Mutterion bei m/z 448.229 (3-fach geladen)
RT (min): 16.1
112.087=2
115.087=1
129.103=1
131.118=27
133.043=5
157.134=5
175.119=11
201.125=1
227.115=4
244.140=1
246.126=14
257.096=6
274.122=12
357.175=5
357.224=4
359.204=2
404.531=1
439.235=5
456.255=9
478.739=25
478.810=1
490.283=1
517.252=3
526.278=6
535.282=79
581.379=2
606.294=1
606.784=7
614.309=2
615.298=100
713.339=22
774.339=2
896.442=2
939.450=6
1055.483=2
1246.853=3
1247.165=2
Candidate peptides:
1. LC(+57.02)LSRPC(+57.02)PPSR [near certain]
Chemical formula: C55H95N19O16S2 | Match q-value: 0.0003 | Residues whose order the peaks leave open: S4-R5, P6-C7, P9-S10
Assignments: y_1 (175.12), y_3 (359.20), y_4 (456.26), y_6 (713.34), y_6 2+ (357.18), y_8 2+ (478.74), y_9 2+ (535.28), y_10 2+ (615.30), b_2 (274.12), y_2-H2O (244.14), y_8-NH3 (939.45), y_9-H2O 2+ (526.28), y_10-H2O 2+ (606.29), y_10-NH3 2+ (606.78), a_2 (246.13), internal LS (201.13), internal LSR (357.22), internal C(+57.02)LSR (517.25), R-NH3 immonium (112.09), C(cam) immonium (133.04)

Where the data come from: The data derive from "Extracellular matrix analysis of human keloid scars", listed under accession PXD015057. The biological material was derived from Homo sapiens. Sample details: material: dermis (de-epithelialized skin); extract: 0.5 M sodium chloride (loosely bound ECM fraction). Digestion protease: trypsin. Acquisition instrument: Q Exactive.